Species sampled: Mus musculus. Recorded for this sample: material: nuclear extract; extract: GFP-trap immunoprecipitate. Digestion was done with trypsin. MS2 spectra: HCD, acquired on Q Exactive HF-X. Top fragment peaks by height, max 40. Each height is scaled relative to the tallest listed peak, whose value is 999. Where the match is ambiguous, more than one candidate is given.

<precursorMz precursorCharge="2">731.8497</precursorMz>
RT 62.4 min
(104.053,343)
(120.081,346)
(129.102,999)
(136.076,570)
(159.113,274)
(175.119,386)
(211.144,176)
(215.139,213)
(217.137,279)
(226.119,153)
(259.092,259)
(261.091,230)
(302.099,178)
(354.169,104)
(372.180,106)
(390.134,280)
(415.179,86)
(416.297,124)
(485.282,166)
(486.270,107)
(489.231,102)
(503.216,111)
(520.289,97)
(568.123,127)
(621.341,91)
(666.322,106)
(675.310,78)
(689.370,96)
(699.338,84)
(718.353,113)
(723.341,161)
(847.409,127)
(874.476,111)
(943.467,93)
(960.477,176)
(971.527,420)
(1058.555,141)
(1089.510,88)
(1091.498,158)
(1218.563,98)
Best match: LMEEIMSEKE(-18.01)NK
ID confidence: 65%
Next best: LMEEIMSE(-18.01)KENK (confidence 10%); LMEEIMS(-18.01)EKENK (confidence 10%)
Protein's organism: Mus musculus
Neutral mass: 1461.685 Da
Peak annotations for the leading candidate:
(104.053,343) immonium M
(120.081,346) ?
(129.102,999) y1-18
(136.076,570) ?
(159.113,274) ?
(175.119,386) ?
(211.144,176) ?
(215.139,213) ?
(217.137,279) a2
(226.119,153) ?
(259.092,259) ?
(261.091,230) ?
(302.099,178) ?
(354.169,104) ?
(372.180,106) y3
(390.134,280) internal-MEE
(415.179,86) ?
(416.297,124) ?
(485.282,166) ?
(486.270,107) ?
(489.231,102) ?
(503.216,111) b4
(520.289,97) ?
(568.123,127) ?
(621.341,91) ?
(666.322,106) ?
(675.310,78) y11^2
(689.370,96) ?
(699.338,84) y6-17
(718.353,113) ?
(723.341,161) parent-17^2
(847.409,127) y7
(874.476,111) ?
(943.467,93) y8-17
(960.477,176) y8
(971.527,420) ?
(1058.555,141) ?
(1089.510,88) y9
(1091.498,158) b9
(1218.563,98) y10